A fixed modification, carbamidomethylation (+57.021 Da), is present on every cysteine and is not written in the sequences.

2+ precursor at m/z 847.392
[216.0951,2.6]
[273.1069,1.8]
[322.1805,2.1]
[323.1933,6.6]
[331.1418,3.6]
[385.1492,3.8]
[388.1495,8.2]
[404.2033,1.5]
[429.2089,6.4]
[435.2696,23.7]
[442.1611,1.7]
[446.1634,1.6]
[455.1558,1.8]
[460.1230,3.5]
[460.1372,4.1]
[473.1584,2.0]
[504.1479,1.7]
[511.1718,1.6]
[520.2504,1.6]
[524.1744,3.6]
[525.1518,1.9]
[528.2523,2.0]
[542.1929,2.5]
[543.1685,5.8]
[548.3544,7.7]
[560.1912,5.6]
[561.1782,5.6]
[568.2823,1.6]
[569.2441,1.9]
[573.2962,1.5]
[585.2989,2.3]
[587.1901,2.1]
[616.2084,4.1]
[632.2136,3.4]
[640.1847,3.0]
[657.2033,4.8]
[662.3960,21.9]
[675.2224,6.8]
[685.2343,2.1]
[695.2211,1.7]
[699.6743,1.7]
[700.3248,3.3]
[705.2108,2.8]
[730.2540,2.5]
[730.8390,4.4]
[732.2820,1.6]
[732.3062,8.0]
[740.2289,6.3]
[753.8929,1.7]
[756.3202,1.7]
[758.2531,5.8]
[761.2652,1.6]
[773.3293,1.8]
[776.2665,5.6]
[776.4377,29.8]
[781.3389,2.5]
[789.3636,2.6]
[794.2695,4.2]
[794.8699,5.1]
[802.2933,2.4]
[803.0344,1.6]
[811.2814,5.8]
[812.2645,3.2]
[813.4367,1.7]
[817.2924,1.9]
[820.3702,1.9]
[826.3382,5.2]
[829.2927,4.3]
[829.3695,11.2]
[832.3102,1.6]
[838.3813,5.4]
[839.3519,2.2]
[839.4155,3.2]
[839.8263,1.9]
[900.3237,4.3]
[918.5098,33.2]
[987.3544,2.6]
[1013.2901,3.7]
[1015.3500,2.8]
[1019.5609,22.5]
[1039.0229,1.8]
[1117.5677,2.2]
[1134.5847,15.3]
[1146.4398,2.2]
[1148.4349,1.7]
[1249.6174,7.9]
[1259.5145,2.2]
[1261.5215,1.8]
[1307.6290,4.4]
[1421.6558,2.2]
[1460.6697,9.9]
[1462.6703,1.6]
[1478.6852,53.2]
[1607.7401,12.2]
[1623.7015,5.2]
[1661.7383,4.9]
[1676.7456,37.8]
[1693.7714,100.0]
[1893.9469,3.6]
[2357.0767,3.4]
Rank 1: SQGDGDDTAANNIIFR
Est. probability: 50%
Next best: SQGDGDDTAANNILFR (confidence 50%)
Mass alone cannot separate the I and L versions.
Identified fragments, taking the likeliest candidate: b(2) 216.10 | b(4) 388.15 | y(3) 435.27 | b(6)-NH3 543.17 | y(4) 548.35 | b(6) 560.19 | b(7)-H2O 657.20 | y(5) 662.40 | b(7) 675.22 | y(14)-H2O 2+ 730.84 | b(8)-H2O 758.25 | b(8) 776.27 | y(6) 776.44 | y(15)-H2O 2+ 794.87 | b(9)-H2O 829.29 | parent-H2O 2+ 838.38 | b(10)-H2O 900.32 | y(8) 918.51 | b(11)-NH3 1015.35 | y(9) 1019.56 | y(10)-NH3 1117.57 | y(10) 1134.58 | b(12) 1146.44 | y(11) 1249.62 | b(13) 1259.51 | y(13) 1421.66 | y(14)-H2O 1460.67 | y(14) 1478.69 | parent 1693.77

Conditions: Proteolytic enzyme: trypsin. Instrument = timsTOF Pro.